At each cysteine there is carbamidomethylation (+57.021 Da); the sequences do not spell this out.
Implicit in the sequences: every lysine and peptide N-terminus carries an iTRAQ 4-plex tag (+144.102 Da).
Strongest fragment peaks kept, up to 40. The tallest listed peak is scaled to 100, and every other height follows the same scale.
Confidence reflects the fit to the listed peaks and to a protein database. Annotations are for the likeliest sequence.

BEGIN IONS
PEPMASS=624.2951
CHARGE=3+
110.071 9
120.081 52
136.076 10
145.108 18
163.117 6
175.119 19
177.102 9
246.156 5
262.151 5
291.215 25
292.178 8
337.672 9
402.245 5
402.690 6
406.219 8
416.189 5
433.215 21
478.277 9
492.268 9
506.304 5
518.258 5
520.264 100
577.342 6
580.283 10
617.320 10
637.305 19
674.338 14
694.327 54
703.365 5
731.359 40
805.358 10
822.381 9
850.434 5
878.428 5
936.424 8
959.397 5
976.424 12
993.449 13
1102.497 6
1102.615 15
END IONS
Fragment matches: 120.08 [immonium F]; 145.11 [tag ion]; 175.12 [y1]; 262.15 [y2]; 292.18 [b1]; 402.69 [y8-H2O++]; 406.22 [b3]; 416.19 [y4-NH3]; 433.22 [y4]; 492.27 [a4]; 520.26 [b4]; 580.28 [y5]; 617.32 [b5]; 637.31 [y6]; 674.34 [b6]; 694.33 [y7]; 703.37 [a7]; 731.36 [b7]; 805.36 [y8-NH3]; 822.38 [y8]; 850.43 [a8]; 878.43 [b8]; 936.42 [y9]; 976.42 [y10-NH3]; 993.45 [y10]
Peptide: FGGNPGGFGNQGGFGNSR (confidence 99%)
Molecular formula: C78[13C]3H115N26[15N]O25; Theoretical neutral mass: 1869.8628 Da; Bonds covered: 15 of 17

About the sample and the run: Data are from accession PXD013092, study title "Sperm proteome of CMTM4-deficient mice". Material from Mus musculus was analysed. Recorded for this sample: material: sperm; itraq mix: Cmtm4 knockout and wild type. Protease used: trypsin. The peptides were measured on Q Exactive.